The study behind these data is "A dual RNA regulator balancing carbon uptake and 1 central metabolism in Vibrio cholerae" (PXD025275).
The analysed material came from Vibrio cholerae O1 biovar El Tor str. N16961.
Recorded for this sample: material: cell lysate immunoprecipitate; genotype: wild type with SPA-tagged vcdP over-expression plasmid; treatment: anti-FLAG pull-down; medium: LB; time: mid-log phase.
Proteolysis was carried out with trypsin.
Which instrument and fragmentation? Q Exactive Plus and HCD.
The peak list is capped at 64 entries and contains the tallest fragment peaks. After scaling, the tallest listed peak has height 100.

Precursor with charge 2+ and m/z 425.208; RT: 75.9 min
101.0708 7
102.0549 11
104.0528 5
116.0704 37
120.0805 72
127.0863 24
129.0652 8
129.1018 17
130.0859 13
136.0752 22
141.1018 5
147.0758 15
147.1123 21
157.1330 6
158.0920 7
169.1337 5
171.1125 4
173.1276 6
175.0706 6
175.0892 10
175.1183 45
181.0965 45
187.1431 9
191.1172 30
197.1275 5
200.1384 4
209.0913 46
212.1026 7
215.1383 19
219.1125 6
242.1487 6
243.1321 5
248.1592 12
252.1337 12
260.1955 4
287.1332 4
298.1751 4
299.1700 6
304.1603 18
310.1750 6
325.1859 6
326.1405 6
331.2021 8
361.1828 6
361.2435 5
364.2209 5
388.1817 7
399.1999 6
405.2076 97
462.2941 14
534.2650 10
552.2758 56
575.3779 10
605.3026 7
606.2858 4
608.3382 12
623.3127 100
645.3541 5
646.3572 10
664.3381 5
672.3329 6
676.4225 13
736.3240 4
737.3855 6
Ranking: {"EPAFTER": "confident"}
Mods: none | Theoretical neutral mass: 848.4028 Da | Share of listed intensity explained: 52% | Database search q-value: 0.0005 | Stretches of unproven order: E1-P2
Assigned peaks: 623.3127 y5; 405.2076 y3; 120.0805 imm(F); 552.2758 y4; 209.0913 b2-18; 175.1183 y1; 191.1172 int. AF-28; 304.1603 y2; 102.0549 a1; 534.2650 y4-18; 605.3026 y5-18; 158.0920 y1-17; 388.1817 y3-17; 219.1125 int. AF; 287.1332 y2-17; 606.2858 y5-17